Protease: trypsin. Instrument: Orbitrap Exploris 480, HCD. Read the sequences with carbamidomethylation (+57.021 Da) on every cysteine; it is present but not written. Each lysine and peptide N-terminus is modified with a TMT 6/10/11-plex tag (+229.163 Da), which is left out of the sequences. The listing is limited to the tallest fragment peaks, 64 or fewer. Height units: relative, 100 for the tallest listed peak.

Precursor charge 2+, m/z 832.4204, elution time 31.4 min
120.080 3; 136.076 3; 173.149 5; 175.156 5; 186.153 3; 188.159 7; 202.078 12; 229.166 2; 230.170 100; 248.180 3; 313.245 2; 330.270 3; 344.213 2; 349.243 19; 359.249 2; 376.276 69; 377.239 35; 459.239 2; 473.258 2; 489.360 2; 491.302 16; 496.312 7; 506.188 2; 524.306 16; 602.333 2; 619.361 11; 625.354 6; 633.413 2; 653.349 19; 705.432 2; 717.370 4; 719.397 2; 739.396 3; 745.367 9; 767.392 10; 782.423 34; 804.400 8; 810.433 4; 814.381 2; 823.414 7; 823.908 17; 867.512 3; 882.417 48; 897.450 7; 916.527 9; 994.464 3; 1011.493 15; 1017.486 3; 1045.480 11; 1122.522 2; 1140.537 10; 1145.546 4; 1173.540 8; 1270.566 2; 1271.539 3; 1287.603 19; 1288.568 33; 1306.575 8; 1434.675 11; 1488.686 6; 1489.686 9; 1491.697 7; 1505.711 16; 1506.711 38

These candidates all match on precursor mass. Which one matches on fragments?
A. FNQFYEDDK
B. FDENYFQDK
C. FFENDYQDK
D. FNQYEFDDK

Choose C, FFENDYQDK. b and y ions matched: 6 for A, 8 for B, 16 for C and 6 for D.

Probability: 0.99
Explained peaks: 120.08 (imm(F)) | 136.08 (imm(Y)) | 230.17 (whole tag) | 349.24 (a1) | 359.25 (y1-NH3) | 376.28 (y1) | 377.24 (b1) | 491.30 (y2) | 496.31 (a2) | 506.19 (int(FEND)) | 524.31 (b2) | 602.33 (y3-NH3) | 619.36 (y3) | 625.35 (a3) | 653.35 (b3) | 739.40 (a4) | 767.39 (b4) | 782.42 (y4) | 823.41 (p-H2O++) | 823.91 (p-NH3++) | 882.42 (b5) | 897.45 (y5) | 994.46 (y6-NH3) | 1011.49 (y6) | 1017.49 (a6) | 1045.48 (b6) | 1122.52 (y7-H2O) | 1140.54 (y7) | 1145.55 (a7) | 1173.54 (b7) | 1270.57 (b8-H2O) | 1271.54 (b8-NH3) | 1287.60 (y8) | 1288.57 (b8)